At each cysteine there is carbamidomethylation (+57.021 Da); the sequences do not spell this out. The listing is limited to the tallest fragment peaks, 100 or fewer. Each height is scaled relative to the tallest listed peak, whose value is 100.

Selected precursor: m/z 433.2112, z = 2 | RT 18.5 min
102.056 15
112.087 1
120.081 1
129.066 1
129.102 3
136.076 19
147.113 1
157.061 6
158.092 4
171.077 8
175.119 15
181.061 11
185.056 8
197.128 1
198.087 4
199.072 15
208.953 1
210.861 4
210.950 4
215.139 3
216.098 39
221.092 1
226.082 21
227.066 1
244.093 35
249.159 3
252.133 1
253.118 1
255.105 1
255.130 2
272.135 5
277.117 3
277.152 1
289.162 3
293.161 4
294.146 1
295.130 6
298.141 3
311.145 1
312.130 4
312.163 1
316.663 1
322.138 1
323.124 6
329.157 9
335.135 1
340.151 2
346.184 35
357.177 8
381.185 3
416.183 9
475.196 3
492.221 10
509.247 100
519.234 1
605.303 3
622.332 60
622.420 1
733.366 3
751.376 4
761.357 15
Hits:
#1 NEIYGNR: 0.99
Mods: none; Intensity explained: 74%; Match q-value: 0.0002; Organism: Clostridioides difficile; Order taken from the database: none
What each peak is:
ion	m/z
E immonium	102.056
R-17 immonium	112.087
Y immonium	136.076
y(1)-17	158.092
y(1)	175.119
a(2)	216.098
internal YG	221.092
b(2)-18	226.082
b(2)-17	227.066
b(2)	244.093
y(4)^2	255.130
y(2)-17	272.135
y(2)	289.162
y(3)-17	329.157
internal YGN	335.135
b(3)-17	340.151
y(3)	346.184
b(3)	357.177
y(4)-17	492.221
y(4)	509.247
y(5)-17	605.303
y(5)	622.332
y(6)-18	733.366
y(6)	751.376

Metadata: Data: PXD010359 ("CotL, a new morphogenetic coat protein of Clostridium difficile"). Origin (species): Clostridioides difficile 630. Spore protein pellets in 8 M urea/100 mM NH4HCO3, sonicated, reduced (TCEP), alkylated (iodoacetamide), digested with Lys-C then trypsin, C18 desalted; nLC-1000 coupled to Q Exactive HF, DDA. Recorded for this sample: strain: 630; material: spores; extract: total spore proteins, urea 8 M. The digesting enzyme was trypsin. Instrument and fragmentation method: Q Exactive HF, HCD.